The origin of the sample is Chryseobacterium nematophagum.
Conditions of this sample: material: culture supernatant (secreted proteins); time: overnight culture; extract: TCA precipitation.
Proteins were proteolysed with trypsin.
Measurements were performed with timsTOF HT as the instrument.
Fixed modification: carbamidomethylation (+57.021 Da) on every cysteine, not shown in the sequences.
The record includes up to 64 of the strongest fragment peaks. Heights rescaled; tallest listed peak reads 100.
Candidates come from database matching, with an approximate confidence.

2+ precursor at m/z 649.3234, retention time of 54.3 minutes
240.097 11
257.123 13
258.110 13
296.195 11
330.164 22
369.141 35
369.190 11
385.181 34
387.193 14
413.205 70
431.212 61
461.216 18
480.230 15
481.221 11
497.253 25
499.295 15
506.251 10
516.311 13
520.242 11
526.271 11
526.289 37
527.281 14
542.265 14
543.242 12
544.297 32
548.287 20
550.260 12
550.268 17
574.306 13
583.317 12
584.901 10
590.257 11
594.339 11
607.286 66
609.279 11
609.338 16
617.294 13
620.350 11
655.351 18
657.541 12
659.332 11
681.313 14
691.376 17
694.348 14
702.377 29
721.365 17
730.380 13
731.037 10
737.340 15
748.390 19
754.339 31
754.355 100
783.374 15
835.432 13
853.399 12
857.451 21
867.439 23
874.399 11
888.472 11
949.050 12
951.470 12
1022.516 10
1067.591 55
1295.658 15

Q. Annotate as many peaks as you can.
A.
  550.260 y4
  607.286 y5 +G
  754.355 y6 +F
  867.439 y7 +I
  330.164 b3 +TDI
  431.212 b4 +T
  544.297 b5 +I
  691.376 b6 +F
  748.390 b7 +G
  257.123 y2-H2O
  258.110 y2-NH3
  385.181 y3-H2O
  590.257 y5-NH3
  737.340 y6-NH3
  951.470 y8-NH3
  413.205 b4-H2O
  526.289 b5-H2O
  730.380 b7-H2O
  461.216 internal-GFQQ

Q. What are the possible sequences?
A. TDITIFGFQQQ
Match probability: 99%
Also possible: none

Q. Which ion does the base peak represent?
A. The ion at m/z 754.355 is y6, corresponding to the last 6 residues (FGFQQQ), charge 1+.

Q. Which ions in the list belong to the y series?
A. y4, y5, y6 and y7.